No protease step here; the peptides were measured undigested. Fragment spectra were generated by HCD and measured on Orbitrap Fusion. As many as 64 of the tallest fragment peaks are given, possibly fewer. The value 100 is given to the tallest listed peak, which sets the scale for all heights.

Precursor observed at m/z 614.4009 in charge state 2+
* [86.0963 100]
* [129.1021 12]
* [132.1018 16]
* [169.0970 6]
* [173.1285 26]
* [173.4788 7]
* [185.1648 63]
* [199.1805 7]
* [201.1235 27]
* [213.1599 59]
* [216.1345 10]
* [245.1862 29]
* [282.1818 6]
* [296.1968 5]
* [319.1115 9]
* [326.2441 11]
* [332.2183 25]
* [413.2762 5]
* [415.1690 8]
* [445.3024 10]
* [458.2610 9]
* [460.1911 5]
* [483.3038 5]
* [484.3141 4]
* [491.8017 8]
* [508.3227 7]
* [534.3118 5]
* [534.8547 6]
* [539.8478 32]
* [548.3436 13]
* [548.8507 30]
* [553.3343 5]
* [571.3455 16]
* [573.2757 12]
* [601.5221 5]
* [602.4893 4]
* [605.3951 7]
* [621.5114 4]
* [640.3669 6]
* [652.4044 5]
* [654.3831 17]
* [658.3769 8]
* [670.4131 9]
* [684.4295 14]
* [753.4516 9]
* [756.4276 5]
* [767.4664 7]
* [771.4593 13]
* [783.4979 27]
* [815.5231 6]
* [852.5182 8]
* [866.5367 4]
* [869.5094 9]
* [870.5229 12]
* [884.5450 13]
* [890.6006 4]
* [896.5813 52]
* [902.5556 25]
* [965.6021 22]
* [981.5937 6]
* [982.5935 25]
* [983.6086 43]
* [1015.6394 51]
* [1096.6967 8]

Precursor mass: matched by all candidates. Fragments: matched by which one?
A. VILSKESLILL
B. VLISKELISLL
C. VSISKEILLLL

Option B. Matched fragment ions of the b and y series: 14 for A, 17 for B and 6 for C.

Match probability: 99%
Fragment annotation: 86.0963: Imm-L/I, 185.1648: a2, 213.1599: b2, 896.5813: b8, 1015.6394: y9, 983.6086: b9, 539.8478: b10-H2O(2+), 548.8507: b10(2+), 245.1862: y2, 201.1235: internal-IS, 783.4979: b7, 173.1285: internal-IS-CO, 332.2183: y3, 902.5556: y8, 965.6021: b9-H2O, 132.1018: y1, 884.5450: y8-H2O, 326.2441: b3, 216.1345: internal-SK, 445.3024: y4, 458.2610: internal-ISKE, 670.4131: b6, 1096.6967: b10, 508.3227: y9(2+), 605.3951: precursor-H2O(2+), 815.5231: y7, 413.2762: b4, 652.4044: b6-H2O, 483.3038: b9-H2O(2+), 484.3141: internal-KELI